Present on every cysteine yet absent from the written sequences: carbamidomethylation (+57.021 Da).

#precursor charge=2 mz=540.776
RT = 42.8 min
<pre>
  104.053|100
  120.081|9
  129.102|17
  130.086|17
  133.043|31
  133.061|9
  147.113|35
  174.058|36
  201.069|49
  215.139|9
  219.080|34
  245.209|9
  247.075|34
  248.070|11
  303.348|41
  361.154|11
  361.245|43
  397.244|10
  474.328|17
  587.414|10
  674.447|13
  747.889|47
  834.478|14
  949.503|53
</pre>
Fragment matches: 147.113 = y1 +K; 361.245 = y3 +TL; 474.328 = y4 +L; 587.414 = y5 +L; 674.447 = y6 +S; 834.478 = y7 +C; 949.503 = y8 +D; 247.075 = b2 +MD; 129.102 = y1-H2O; 130.086 = y1-NH3; 219.080 = a2; 215.139 = internal LT; 248.070 = internal CS; 361.154 = internal CSL; 104.053 = M immonium; 133.043 = C(cam) immonium
First choice: MDCSLLTLK, almost certain, 99%
Modified residues: only the fixed ones
Chemical formula: C45H81N11O15S2
Explained intensity: 68%
Backbone bonds with an ion: 7 of 8
Neutral mass: 1079.537 Da

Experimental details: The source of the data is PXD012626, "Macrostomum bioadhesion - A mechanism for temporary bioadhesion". Species sampled: Macrostomum lignano. The sample: strain: DV1; material: tail tissue; extract: deglycosylated. enzyme=trypsin. Note that the data were acquired on Q Exactive with HCD fragmentation.